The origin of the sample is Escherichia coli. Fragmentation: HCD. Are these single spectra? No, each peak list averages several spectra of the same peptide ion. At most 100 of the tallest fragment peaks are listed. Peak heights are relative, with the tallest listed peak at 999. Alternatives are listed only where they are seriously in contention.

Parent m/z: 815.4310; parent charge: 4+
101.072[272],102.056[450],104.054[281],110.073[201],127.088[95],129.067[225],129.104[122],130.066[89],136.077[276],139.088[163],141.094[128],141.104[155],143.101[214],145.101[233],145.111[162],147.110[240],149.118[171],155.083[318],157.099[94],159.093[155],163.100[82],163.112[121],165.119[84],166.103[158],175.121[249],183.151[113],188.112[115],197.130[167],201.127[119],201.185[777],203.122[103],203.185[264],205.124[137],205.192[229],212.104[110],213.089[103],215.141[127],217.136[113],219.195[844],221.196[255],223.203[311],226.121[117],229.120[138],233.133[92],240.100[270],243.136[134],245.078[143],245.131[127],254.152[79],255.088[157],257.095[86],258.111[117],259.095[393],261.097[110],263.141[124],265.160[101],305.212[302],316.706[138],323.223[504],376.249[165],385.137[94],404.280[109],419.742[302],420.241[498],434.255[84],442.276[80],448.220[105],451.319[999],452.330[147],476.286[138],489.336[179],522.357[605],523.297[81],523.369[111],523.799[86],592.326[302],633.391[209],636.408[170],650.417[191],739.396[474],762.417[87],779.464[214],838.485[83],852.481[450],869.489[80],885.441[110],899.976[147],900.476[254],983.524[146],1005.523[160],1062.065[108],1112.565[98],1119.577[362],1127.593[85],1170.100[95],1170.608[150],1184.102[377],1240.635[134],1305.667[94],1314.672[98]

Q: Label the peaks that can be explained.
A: 101.07 [imm Q], 102.06 [imm E], 104.05 [imm M], 305.21 [whole tag], 420.24 [b1], 451.32 [y1], 452.33 [y1 isotope], 522.36 [y2], 523.37 [y2 isotope], 592.33 [b3], 633.39 [y3-NH3], 650.42 [y3], 739.40 [b4], 779.46 [y4], 852.48 [b5], 983.52 [b6], 1005.52 [b14^2+], 1062.07 [b15^2+], 1112.57 [b7], 1119.58 [b16^2+], 1184.10 [b17^2+], 1240.64 [b8]

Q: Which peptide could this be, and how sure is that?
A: [iTRAQ8plex]-DTAFLMEQLELREELDEIEQAK[iTRAQ8plex]
ID confidence: 0.99

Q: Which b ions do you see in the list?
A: b1, b3, b4, b5, b6, b7, b8, b14, b15, b16 and b17.

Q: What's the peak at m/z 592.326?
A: m/z 592.326 is b3: the first 3 residues (DTA), charge 1+.

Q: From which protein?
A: Co-chaperone protein HscB (hscB, P0A6L9), residues 88 to 109.

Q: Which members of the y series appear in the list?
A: y1, y2, y3 and y4.